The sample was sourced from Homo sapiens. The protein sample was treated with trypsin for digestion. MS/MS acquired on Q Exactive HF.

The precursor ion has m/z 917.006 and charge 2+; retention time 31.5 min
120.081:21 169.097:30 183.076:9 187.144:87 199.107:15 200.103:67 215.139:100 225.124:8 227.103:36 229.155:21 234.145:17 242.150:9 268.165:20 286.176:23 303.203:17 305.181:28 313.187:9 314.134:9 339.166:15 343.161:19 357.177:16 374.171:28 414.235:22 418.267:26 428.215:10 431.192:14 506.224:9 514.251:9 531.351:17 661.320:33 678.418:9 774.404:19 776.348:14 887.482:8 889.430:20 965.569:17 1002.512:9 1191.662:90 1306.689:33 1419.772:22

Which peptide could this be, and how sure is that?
{"TLAQLN[Deamidated]PESSLFIIASK": 0.99}

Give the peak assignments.
mz,ion
215.139,b2
1191.662,y11
187.144,a2
200.103,int(AQ)
227.103,int(PE)
661.320,int(PESSLF)
1306.689,y12
305.181,y3
418.267,y4
286.176,b3
414.235,b4
1419.772,y13
120.081,immonium F
268.165,b3-H2O
531.351,y5
965.569,y9
234.145,y2
357.177,int(QLN[Deamidated])
199.107,int(PE-CO)
428.215,int(AQLN[Deamidated])
242.150,int(QL)
314.134,int(PES)
678.418,y6
514.251,int(PESSL)
313.187,int(LAQ)

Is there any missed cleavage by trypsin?
No missed sites.

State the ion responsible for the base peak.
For m/z 215.139, the assignment is b2: the first 2 residues (TL), charge 1+.

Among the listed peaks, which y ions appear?
y2, y3, y4, y5, y6, y9, y11, y12 and y13.

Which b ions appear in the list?
b2, b3 and b4.